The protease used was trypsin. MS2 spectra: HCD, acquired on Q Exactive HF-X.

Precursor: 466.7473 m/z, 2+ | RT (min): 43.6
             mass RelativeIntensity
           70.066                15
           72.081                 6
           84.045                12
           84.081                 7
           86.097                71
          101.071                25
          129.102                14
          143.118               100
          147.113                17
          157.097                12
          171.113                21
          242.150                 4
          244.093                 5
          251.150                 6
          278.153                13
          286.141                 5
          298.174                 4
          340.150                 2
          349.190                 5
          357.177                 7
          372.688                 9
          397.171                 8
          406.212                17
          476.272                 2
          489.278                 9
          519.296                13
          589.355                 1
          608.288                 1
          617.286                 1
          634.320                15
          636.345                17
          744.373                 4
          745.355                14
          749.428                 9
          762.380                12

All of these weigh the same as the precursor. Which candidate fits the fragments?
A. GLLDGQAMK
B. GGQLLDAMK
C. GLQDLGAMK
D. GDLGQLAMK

C, namely GLQDLGAMK. Per candidate, the matched b and y ions number 5 for A, 3 for B, 8 for C and 4 for D.

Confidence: 99%
Annotation:
* 84.045 = imm Q-NH3
* 84.081 = imm K-NH3
* 86.097 = imm L/I
* 101.071 = imm Q
* 129.102 = y1-H2O
* 143.118 = a2
* 147.113 = y1
* 171.113 = b2
* 242.150 = LQ internal
* 244.093 = QD internal
* 278.153 = y2
* 286.141 = DLG internal
* 349.190 = y3
* 357.177 = LQD internal
* 372.688 = y7-H2O 2+
* 397.171 = b4-NH3
* 406.212 = y4
* 519.296 = y5
* 634.320 = y6
* 744.373 = y7-H2O
* 745.355 = y7-NH3
* 762.380 = y7